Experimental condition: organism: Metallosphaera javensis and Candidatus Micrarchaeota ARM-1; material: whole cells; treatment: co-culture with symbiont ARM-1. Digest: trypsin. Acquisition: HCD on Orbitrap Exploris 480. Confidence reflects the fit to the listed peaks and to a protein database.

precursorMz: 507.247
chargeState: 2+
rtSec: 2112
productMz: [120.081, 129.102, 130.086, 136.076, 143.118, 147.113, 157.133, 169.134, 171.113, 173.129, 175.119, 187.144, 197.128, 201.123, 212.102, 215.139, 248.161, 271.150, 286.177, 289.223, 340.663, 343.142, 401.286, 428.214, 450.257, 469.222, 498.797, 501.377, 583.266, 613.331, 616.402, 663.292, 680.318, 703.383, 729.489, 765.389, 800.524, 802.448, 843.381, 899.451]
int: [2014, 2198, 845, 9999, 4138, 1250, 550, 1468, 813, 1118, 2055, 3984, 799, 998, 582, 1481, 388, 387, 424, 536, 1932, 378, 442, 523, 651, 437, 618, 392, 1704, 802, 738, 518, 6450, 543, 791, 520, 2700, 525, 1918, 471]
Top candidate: GIYPNMYR
Conf.: secure
Mods: none
Elemental formula: C46H68N12O12S
Stretches of unproven order: G1-I2, M6-Y7
What each peak is:
y1+: 175.119
y3+: 469.222
y4+: 583.266
y5+: 680.318
y5++: 340.663
y6+: 843.381
b2+: 171.113
y5-NH3+: 663.292
a2+: 143.118
PN internal: 212.102
PNM internal: 343.142
imm. Y: 136.076